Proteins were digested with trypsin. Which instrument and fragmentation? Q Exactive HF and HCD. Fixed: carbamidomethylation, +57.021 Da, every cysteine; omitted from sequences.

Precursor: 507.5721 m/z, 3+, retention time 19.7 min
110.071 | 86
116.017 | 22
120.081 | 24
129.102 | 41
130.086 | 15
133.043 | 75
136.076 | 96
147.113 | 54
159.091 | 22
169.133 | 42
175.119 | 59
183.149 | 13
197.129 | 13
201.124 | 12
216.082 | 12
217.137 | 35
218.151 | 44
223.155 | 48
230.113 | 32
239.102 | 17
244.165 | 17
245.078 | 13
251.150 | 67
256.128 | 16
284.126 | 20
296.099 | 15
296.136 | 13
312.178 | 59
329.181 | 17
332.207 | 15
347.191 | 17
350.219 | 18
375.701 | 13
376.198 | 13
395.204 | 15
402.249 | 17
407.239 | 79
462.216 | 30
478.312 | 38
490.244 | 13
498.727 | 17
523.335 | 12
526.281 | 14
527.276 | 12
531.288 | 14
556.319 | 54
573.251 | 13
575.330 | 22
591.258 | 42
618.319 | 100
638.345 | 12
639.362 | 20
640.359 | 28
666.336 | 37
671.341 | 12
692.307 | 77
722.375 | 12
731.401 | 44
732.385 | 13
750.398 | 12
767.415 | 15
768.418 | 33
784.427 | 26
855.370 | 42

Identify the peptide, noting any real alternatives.
  HLVGVCYTEDEAK (prob. 99%)

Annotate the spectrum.
110.071 immonium H, 129.102 y_1-H2O, 130.086 y_1-NH3, 133.043 immonium C(cam), 136.076 immonium Y, 147.113 y_1, 201.124 y_2-NH3, 218.151 y_2, 223.155 a_2, 245.078 ED internal, 251.150 b_2, 296.136 y_5^2, 329.181 y_3-H2O, 332.207 b_3-H2O, 347.191 y_3, 350.219 b_3, 407.239 b_4, 462.216 y_4, 573.251 y_5-H2O, 591.258 y_5, 638.345 a_6, 666.336 b_6, 692.307 y_6, 855.370 y_7

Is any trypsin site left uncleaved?
No.